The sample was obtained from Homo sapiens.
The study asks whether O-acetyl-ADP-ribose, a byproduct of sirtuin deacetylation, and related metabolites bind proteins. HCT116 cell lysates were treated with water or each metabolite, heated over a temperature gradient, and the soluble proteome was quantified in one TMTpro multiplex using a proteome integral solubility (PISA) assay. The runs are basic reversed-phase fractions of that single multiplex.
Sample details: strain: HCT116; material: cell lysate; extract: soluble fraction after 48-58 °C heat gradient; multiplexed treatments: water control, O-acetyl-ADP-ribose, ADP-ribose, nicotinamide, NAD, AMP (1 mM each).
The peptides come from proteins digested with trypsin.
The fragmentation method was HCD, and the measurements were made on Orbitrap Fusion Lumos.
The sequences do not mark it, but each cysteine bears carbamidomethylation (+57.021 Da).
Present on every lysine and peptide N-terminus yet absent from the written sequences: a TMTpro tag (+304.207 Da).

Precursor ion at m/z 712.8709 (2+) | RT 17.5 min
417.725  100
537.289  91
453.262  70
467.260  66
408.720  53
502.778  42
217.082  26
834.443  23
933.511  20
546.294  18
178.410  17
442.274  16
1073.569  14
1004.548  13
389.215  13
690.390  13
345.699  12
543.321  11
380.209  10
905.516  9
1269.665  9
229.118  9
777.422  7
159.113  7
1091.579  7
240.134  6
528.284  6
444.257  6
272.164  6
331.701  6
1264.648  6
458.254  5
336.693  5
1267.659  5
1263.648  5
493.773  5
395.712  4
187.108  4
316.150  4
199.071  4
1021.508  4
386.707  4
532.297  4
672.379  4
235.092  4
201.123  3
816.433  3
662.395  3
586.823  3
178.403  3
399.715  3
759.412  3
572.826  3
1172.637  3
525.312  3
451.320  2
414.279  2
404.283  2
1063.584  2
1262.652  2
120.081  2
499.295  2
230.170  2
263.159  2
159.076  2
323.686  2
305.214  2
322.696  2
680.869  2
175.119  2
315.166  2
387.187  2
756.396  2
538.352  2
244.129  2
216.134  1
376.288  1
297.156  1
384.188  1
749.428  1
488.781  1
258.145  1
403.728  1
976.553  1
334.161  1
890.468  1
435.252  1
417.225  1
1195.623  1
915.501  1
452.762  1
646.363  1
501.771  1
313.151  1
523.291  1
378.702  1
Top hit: HTFSGVASVES (prob. 0.99)
Formula: C56[13C]7H98N14[15N]2O21
Intensity explained: 71%
Cleavages seen: 9 of 10
Protein: Alpha-2-HS-glycoprotein (AHSG, P12763)
Location: 313-323
Organism: Bos taurus
Neutral mass: 1423.727 Da
Assignments:
m/z 120.081: imm F
m/z 159.076: int(AS)
m/z 159.113: int(SV-CO)
m/z 187.108: int(SV)
m/z 201.123: int(VE-CO)
m/z 217.082: y2-H2O
m/z 229.118: int(VE)
m/z 235.092: y2
m/z 240.134: int(VAS-H2O)
m/z 244.129: int(SGV)
m/z 258.145: int(VAS)
m/z 305.214: cleaved tag
m/z 315.166: int(SGVA)
m/z 316.150: y3-H2O
m/z 334.161: y3
m/z 387.187: int(ASVE)
m/z 408.720: b5-H2O^2
m/z 414.279: a1
m/z 417.725: b5^2
m/z 442.274: b1
m/z 458.254: b6-H2O^2
m/z 467.260: b6^2
m/z 493.773: b7-H2O^2
m/z 502.778: b7^2
m/z 525.312: b2-H2O
m/z 537.289: b8-H2O^2
m/z 543.321: b2
m/z 546.294: b8^2
m/z 586.823: b9-H2O^2
m/z 662.395: a3
m/z 672.379: b3-H2O
m/z 690.390: b3
m/z 749.428: a4
m/z 759.412: b4-H2O
m/z 777.422: b4
m/z 816.433: b5-H2O
m/z 834.443: b5
m/z 905.516: a6
m/z 915.501: b6-H2O
m/z 933.511: b6
m/z 976.553: a7
m/z 1004.548: b7
m/z 1063.584: a8
m/z 1073.569: b8-H2O
m/z 1091.579: b8
m/z 1172.637: b9-H2O